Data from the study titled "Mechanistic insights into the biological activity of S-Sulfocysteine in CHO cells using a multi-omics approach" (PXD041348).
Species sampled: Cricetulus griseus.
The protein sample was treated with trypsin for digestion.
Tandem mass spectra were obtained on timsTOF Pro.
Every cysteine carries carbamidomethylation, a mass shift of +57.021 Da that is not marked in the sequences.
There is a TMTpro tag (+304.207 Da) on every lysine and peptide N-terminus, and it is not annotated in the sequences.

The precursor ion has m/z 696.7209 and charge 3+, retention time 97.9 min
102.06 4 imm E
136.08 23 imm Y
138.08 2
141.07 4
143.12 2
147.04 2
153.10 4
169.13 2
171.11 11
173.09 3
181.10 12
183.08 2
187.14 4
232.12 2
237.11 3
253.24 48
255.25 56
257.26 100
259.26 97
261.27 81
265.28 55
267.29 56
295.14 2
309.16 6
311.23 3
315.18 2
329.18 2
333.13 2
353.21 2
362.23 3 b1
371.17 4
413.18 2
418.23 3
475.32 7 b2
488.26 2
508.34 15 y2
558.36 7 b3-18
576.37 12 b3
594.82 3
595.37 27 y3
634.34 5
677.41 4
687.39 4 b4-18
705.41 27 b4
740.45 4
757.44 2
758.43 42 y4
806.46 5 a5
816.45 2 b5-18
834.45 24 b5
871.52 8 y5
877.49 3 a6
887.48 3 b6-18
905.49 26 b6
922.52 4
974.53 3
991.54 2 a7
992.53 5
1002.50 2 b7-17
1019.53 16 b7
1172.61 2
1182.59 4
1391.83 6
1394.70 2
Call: GITEEANPTIYSGK [0.99]
Modified residues: only the fixed ones | Calculated monoisotopic mass: 2087.1396 Da | Precursor error: +0.6 ppm | Share of listed intensity explained: 30% | Bond coverage: 11 of 13 | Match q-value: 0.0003 | Neutral mass: 2087.141 Da | Peptide ends: one end was not made by the enzyme | Order not fixed by the main ion series: P8-T9, G13-K14